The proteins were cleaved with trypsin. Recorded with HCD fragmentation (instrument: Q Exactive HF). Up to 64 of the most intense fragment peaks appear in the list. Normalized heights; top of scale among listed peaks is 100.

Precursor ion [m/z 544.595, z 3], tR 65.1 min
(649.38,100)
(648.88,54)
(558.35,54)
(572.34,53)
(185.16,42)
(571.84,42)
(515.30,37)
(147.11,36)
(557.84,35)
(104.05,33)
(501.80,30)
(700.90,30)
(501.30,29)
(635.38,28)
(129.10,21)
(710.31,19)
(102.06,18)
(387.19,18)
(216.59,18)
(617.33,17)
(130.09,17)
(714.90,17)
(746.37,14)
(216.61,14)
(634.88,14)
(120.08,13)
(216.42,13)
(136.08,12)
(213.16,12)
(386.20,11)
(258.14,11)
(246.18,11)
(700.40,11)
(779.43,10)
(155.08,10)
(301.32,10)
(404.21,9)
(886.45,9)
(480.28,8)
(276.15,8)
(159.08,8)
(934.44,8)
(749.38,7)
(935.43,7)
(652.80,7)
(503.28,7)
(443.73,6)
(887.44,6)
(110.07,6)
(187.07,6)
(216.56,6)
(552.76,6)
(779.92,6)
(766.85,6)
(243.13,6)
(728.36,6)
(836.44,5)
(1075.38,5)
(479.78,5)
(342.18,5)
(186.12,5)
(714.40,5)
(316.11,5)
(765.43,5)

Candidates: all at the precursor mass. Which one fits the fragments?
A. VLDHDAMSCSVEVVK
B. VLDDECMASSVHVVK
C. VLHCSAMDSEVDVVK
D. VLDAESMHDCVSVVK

Answer: D (VLDAESMHDCVSVVK).

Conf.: 99%
Fragment matches: 102.06 [immonium E]; 104.05 [immonium M]; 110.07 [immonium H]; 129.10 [y1-H2O]; 130.09 [y1-NH3]; 147.11 [y1]; 185.16 [a2]; 213.16 [b2]; 246.18 [y2]; 316.11 [internal DAE]; 443.73 [y8++]; 552.76 [y10++]; 617.33 [y6-NH3]; 652.80 [y12++]; 710.31 [y13++]; 749.38 [y7]; 766.85 [y14++]; 886.45 [y8]